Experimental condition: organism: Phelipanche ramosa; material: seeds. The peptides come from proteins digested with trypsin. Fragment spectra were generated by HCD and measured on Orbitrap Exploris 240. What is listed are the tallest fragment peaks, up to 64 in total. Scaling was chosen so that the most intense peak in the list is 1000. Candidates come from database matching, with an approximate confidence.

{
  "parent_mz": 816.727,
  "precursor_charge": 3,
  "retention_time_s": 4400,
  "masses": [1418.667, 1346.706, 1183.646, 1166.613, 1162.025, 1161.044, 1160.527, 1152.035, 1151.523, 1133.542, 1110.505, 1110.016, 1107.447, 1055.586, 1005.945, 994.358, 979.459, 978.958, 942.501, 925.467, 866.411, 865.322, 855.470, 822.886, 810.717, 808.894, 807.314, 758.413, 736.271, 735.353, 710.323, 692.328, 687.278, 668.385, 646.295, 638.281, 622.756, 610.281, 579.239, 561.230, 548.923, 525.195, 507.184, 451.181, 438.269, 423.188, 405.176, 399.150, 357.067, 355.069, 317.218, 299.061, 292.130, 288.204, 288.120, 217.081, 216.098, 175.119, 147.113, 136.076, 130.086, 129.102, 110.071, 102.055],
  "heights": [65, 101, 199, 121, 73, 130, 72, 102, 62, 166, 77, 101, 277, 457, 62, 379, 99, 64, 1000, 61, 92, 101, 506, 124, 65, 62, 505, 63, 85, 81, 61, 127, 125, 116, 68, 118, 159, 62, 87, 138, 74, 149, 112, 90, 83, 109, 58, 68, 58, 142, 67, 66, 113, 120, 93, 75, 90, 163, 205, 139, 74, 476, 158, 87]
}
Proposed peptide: KTFDMIQDLSESENKEDYKK (0.90)
Chemical formula: C105H166N26O39S
Bond coverage: 6 of 19
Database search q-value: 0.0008
Neutral mass: 2447.159 Da
Fragment annotation:
| m/z | ion |
|---|---|
| 147.11 | y1 |
| 438.27 | y3 |
| 735.35 | y12++ |
| 978.96 | y16++ |
| 1110.02 | y18++ |
| 1160.53 | y19++ |
| 979.46 | b8 |
| 1005.95 | b17++ |
| 1151.52 | b19++ |
| 129.10 | y1-H2O |
| 130.09 | y1-NH3 |
| 1152.04 | y19-NH3++ |
| 646.30 | b11-NH3++ |
| 810.72 | precursor-H2O+++ |
| 102.06 | imm. E |
| 136.08 | imm. Y |